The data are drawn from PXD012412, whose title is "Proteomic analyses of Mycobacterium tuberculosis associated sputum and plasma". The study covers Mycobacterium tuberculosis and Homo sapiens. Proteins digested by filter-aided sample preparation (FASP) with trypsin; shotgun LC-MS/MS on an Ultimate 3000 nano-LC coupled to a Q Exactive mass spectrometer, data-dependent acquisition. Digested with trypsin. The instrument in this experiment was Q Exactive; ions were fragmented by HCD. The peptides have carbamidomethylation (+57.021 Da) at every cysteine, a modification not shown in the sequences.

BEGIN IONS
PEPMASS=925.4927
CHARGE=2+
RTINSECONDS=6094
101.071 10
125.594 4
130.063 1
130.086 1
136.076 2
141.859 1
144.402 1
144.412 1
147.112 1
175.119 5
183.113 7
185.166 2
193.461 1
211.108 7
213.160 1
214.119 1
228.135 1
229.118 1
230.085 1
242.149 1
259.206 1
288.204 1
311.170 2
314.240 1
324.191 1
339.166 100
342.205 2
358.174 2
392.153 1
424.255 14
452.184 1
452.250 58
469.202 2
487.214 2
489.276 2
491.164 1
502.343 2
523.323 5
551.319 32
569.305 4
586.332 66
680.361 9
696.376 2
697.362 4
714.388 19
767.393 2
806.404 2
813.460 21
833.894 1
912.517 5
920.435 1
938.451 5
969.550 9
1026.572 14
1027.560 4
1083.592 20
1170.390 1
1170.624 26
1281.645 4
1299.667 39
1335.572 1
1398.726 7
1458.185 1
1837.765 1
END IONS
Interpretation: GGIGLPGQSGSEGPVGPAGKK
Match probability: 0.40
Fragment annotation:
m/z 101.071: immonium Q
m/z 130.086: y1-NH3
m/z 147.112: y1
m/z 228.135: b3
m/z 680.361: b8
m/z 767.393: b9
m/z 806.404: b10-H2O
m/z 1026.572: y11
m/z 1083.592: y12
m/z 1170.624: y13
m/z 1281.645: y14-NH3